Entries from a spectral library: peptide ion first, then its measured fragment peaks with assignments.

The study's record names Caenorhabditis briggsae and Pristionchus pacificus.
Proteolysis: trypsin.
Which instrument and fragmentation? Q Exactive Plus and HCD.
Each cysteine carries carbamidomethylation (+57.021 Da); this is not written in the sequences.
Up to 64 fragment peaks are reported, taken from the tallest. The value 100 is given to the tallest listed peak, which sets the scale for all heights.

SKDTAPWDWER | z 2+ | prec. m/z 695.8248
mz 96.469 abund 6.0
mz 98.713 abund 4.5
mz 101.071 abund 4.0
mz 110.072 abund 7.7
mz 120.081 abund 22.2
mz 129.093 abund 4.2
mz 129.102 abund 79.7
mz 136.076 abund 8.7
mz 147.113 abund 4.8
mz 171.113 abund 4.4
mz 171.149 abund 5.3
mz 173.129 abund 17.4
mz 175.119 abund 22.7 "y1"
mz 198.124 abund 9.8 "b2-H2O"
mz 199.108 abund 9.0 "b2-NH3"
mz 201.124 abund 11.1
mz 216.100 abund 4.4
mz 216.134 abund 40.3 "b2"
mz 227.103 abund 3.7
mz 234.145 abund 3.7
mz 235.108 abund 7.1
mz 242.150 abund 4.5
mz 244.093 abund 6.0
mz 244.130 abund 3.7 "internal KD"
mz 272.126 abund 8.4
mz 286.119 abund 6.9
mz 304.130 abund 29.1
mz 313.150 abund 7.9 "b3-H2O"
mz 322.140 abund 7.1
mz 331.162 abund 21.2 "b3"
mz 373.172 abund 4.1
mz 375.202 abund 6.8
mz 393.213 abund 3.8
mz 403.198 abund 7.0
mz 426.197 abund 4.1
mz 432.210 abund 7.7 "b4"
mz 444.209 abund 10.2
mz 468.210 abund 4.0
mz 475.251 abund 3.9 "a5"
mz 485.245 abund 27.9
mz 490.240 abund 11.9 "y3"
mz 503.248 abund 24.7 "b5"
mz 548.971 abund 4.0
mz 572.660 abund 3.8
mz 652.301 abund 8.5
mz 686.818 abund 14.8 "precursor-H2O++"
mz 717.381 abund 4.8
mz 743.392 abund 6.0
mz 750.031 abund 4.3
mz 755.704 abund 4.8
mz 791.351 abund 4.0 "y5"
mz 822.453 abund 18.9
mz 858.974 abund 6.0
mz 888.399 abund 100.0 "y6"
mz 943.990 abund 8.2
mz 944.475 abund 3.6
mz 959.440 abund 19.6 "y7"
mz 969.492 abund 57.2
mz 971.484 abund 6.5
mz 1060.485 abund 24.2 "y8"
mz 1132.544 abund 4.8
mz 1157.507 abund 3.9 "y9-H2O"
mz 1175.513 abund 49.8 "y9"
mz 1177.498 abund 6.3
Assignment confidence: 0.99

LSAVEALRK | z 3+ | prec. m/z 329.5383
mz 70.066 abund 1.3
mz 72.082 abund 7.2 "imm. V"
mz 84.081 abund 1.2 "imm. K-NH3"
mz 86.097 abund 100.0 "imm. L/I"
mz 88.040 abund 1.1
mz 98.985 abund 13.8
mz 129.103 abund 1.2 "y1-H2O"
mz 131.082 abund 3.9 "internal SA-CO"
mz 143.118 abund 3.7 "internal AV-CO"
mz 147.113 abund 1.3 "y1"
mz 159.077 abund 4.4 "internal SA"
mz 171.113 abund 1.7 "internal AV"
mz 173.129 abund 2.3 "a2"
mz 174.992 abund 6.8
mz 175.119 abund 1.7
mz 176.989 abund 3.0
mz 189.087 abund 4.7
mz 199.072 abund 23.2
mz 201.123 abund 1.6 "b2"
mz 217.082 abund 9.7
mz 229.118 abund 1.1 "internal VE"
mz 258.145 abund 1.4 "internal SAV"
mz 312.155 abund 2.8
mz 358.227 abund 4.5 "y6++"
mz 393.745 abund 2.4 "y7++"
mz 437.261 abund 4.7 "y8++"
mz 487.336 abund 2.9 "y4"
mz 616.378 abund 6.2 "y5"
mz 715.444 abund 2.0 "y6"
Assignment confidence: 0.99

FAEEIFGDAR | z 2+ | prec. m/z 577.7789
mz 84.045 abund 9.5 "imm. E-H2O"
mz 84.081 abund 9.1
mz 86.097 abund 58.9 "imm. L/I"
mz 87.056 abund 3.7
mz 96.467 abund 4.0
mz 101.071 abund 3.1
mz 102.056 abund 12.8 "imm. E"
mz 110.072 abund 9.7
mz 114.092 abund 3.5
mz 120.081 abund 100.0 "imm. F"
mz 129.102 abund 11.2
mz 136.076 abund 10.1
mz 141.102 abund 6.5
mz 143.118 abund 2.9
mz 147.112 abund 6.9
mz 159.092 abund 3.1
mz 171.113 abund 2.8
mz 171.149 abund 5.5
mz 173.092 abund 2.8 "internal AE-CO"
mz 175.119 abund 10.0 "y1"
mz 183.149 abund 3.0
mz 185.164 abund 3.5
mz 191.118 abund 50.3 "a2"
mz 197.129 abund 3.1
mz 199.181 abund 4.1
mz 201.087 abund 8.8 "internal AE"
mz 201.124 abund 4.6
mz 204.134 abund 5.4
mz 213.159 abund 3.7
mz 215.140 abund 3.6
mz 219.113 abund 57.6 "b2"
mz 227.176 abund 4.7
mz 239.095 abund 5.0
mz 241.083 abund 2.9 "internal EE-H2O"
mz 244.166 abund 10.9
mz 246.156 abund 40.0 "y2"
mz 246.181 abund 3.1
mz 259.092 abund 11.9 "internal EE"
mz 272.174 abund 3.6
mz 277.118 abund 19.7
mz 299.062 abund 3.1
mz 303.213 abund 5.1
mz 330.130 abund 6.9 "internal AEE"
mz 348.155 abund 11.4 "b3"
mz 351.202 abund 13.6
mz 354.168 abund 3.3 "internal EEI-H2O"
mz 355.070 abund 11.4
mz 372.178 abund 6.1 "internal EEI"
mz 390.204 abund 9.2 "internal EIF"
mz 418.206 abund 21.4 "y4"
mz 435.769 abund 3.4
mz 477.198 abund 14.7 "b4"
mz 558.266 abund 3.1
mz 562.286 abund 3.6
mz 565.273 abund 51.2 "y5"
mz 615.818 abund 2.7
mz 678.358 abund 27.6 "y6"
mz 715.368 abund 3.1
mz 807.400 abund 25.5 "y7"
mz 858.415 abund 5.1
mz 918.438 abund 3.1 "y8-H2O"
mz 936.444 abund 38.7 "y8"
mz 942.454 abund 2.8
mz 1007.483 abund 13.0 "y9"
Assignment confidence: 0.99

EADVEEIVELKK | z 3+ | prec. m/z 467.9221
mz 102.056 abund 31.6 "a1"
mz 104.053 abund 10.4
mz 120.081 abund 21.1
mz 129.102 abund 40.6 "y1-H2O"
mz 130.086 abund 13.4 "y1-NH3"
mz 133.061 abund 36.4
mz 134.994 abund 9.0
mz 136.076 abund 18.3
mz 147.113 abund 38.9 "y1"
mz 155.082 abund 87.1
mz 159.113 abund 61.9
mz 173.092 abund 19.2 "a2"
mz 175.091 abund 10.8
mz 183.077 abund 59.7 "b2-H2O"
mz 183.113 abund 10.7
mz 187.108 abund 100.0
mz 187.144 abund 13.7
mz 200.139 abund 13.4
mz 201.124 abund 12.0
mz 203.085 abund 57.3
mz 211.108 abund 11.7
mz 215.031 abund 10.2
mz 215.103 abund 28.4
mz 215.139 abund 15.1
mz 220.926 abund 17.7
mz 228.134 abund 70.8
mz 229.118 abund 22.0
mz 241.082 abund 12.1
mz 242.187 abund 9.3
mz 259.092 abund 22.8
mz 265.155 abund 31.5
mz 275.208 abund 14.0 "y2"
mz 276.898 abund 19.0
mz 277.906 abund 10.0
mz 298.104 abund 29.3 "b3-H2O"
mz 301.906 abund 20.2
mz 302.153 abund 12.2
mz 308.706 abund 10.9 "y5++"
mz 350.905 abund 46.6
mz 354.166 abund 9.1
mz 365.249 abund 15.2 "y6++"
mz 369.176 abund 34.1
mz 388.293 abund 15.9 "y3"
mz 397.172 abund 9.8 "b4-H2O"
mz 420.763 abund 22.2 "y7-H2O++"
mz 429.769 abund 12.1 "y7++"
mz 473.188 abund 10.0 "internal DVEE"
mz 485.285 abund 93.8 "y8-H2O++"
mz 494.290 abund 46.3 "y8++"
mz 496.279 abund 10.1
mz 517.336 abund 37.9 "y4"
mz 543.824 abund 32.9 "y9++"
mz 593.329 abund 53.4
mz 601.338 abund 36.8 "y10++"
mz 616.405 abund 50.4 "y5"
mz 650.351 abund 11.2
mz 706.414 abund 27.2
mz 719.413 abund 10.8
mz 729.489 abund 32.3 "y6"
mz 749.419 abund 42.3
mz 803.429 abund 9.2
mz 820.459 abund 25.7
mz 858.529 abund 25.5 "y7"
mz 987.574 abund 21.8 "y8"
Assignment confidence: 0.99

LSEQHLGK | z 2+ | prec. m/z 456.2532
mz 67.817 abund 7.9
mz 70.066 abund 4.8
mz 72.082 abund 3.8
mz 84.045 abund 1.6 "imm. E-H2O"
mz 84.081 abund 10.3 "imm. K-NH3"
mz 86.061 abund 1.4
mz 86.097 abund 100.0 "imm. L/I"
mz 88.713 abund 1.4
mz 96.467 abund 2.1
mz 101.072 abund 1.7 "imm. Q"
mz 101.108 abund 1.5 "imm. K"
mz 102.056 abund 7.5 "imm. E"
mz 110.072 abund 13.6 "imm. H"
mz 120.081 abund 1.4
mz 129.103 abund 10.7 "y1-H2O"
mz 130.087 abund 3.4 "y1-NH3"
mz 136.076 abund 1.8
mz 143.118 abund 3.1
mz 147.113 abund 6.6 "y1"
mz 155.118 abund 2.4
mz 173.129 abund 15.1 "a2"
mz 175.119 abund 3.7
mz 183.113 abund 3.6 "b2-H2O"
mz 188.070 abund 2.5
mz 189.087 abund 1.5 "internal SE-CO"
mz 201.124 abund 14.0 "b2"
mz 204.134 abund 11.1 "y2"
mz 205.097 abund 2.5
mz 205.916 abund 1.6
mz 217.081 abund 1.9 "internal SE"
mz 244.129 abund 2.7
mz 251.150 abund 2.2 "internal HL"
mz 290.159 abund 1.3
mz 308.170 abund 2.5 "internal HLG"
mz 312.154 abund 2.1 "b3-H2O"
mz 317.220 abund 4.6 "y3"
mz 323.963 abund 1.6
mz 347.189 abund 4.5 "y6-H2O++"
mz 356.192 abund 4.0 "y6++"
mz 370.688 abund 16.0
mz 380.945 abund 4.5
mz 390.703 abund 2.0 "y7-H2O++"
mz 395.166 abund 2.1 "internal EQH"
mz 399.709 abund 18.1 "y7++"
mz 404.698 abund 3.0
mz 438.223 abund 2.6
mz 447.243 abund 5.2 "precursor-H2O++"
mz 454.281 abund 4.9 "y4"
mz 474.267 abund 1.7
mz 482.198 abund 1.7 "internal SEQH"
mz 564.324 abund 2.1
mz 567.283 abund 2.8
mz 582.335 abund 5.6 "y5"
mz 595.283 abund 5.3 "b5"
mz 603.308 abund 6.0
mz 652.301 abund 1.4
mz 693.362 abund 2.8 "y6-H2O"
mz 708.360 abund 2.7
mz 711.378 abund 14.7 "y6"
mz 740.358 abund 1.9
mz 780.392 abund 3.1
mz 781.385 abund 1.9 "y7-NH3"
mz 798.411 abund 30.7 "y7"
mz 808.387 abund 2.1
Assignment confidence: 0.99